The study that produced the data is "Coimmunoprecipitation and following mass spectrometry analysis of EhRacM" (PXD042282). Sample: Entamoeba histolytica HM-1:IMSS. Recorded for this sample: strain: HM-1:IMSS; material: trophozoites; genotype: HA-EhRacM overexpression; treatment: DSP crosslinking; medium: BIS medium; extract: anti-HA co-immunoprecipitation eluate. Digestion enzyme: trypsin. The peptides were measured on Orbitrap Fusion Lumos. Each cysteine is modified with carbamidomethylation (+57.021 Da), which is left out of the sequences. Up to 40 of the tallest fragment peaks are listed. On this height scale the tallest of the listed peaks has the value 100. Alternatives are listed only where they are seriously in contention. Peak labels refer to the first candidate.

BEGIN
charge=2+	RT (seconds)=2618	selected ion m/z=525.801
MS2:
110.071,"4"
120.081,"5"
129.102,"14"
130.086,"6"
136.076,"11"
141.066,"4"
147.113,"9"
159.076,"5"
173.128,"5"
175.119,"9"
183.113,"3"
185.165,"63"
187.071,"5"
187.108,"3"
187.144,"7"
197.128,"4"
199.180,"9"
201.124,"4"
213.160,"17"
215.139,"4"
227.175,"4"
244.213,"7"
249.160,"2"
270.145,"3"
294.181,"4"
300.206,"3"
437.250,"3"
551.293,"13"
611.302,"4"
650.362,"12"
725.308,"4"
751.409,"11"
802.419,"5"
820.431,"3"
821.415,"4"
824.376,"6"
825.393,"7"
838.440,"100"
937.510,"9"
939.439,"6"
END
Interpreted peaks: 175.119 [y1 +R], 437.250 [y3 +YV], 551.293 [y4 +N], 650.362 [y5 +V], 751.409 [y6 +T], 838.440 [y7 +S], 937.510 [y8 +V], 213.160 [b2 +LV], 820.431 [y7-18], 821.415 [y7-17], 185.165 [a2], 173.128 [int. TV-28], 183.113 [int. TV-18], 187.108 [int. VS], 201.124 [int. TV], 136.076 [immonium Y]
Possible peptides:
#1 LVSTVNYVR	99%
Modifications: none
Matched intensity: 67%
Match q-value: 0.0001
Protein match: Wntless-like transmembrane domain-containing protein (EHI_137920, C4LZF3)
Taxon: Entamoeba histolytica
Observed mass: 1049.587 Da
Stretches of unproven order: Y7-V8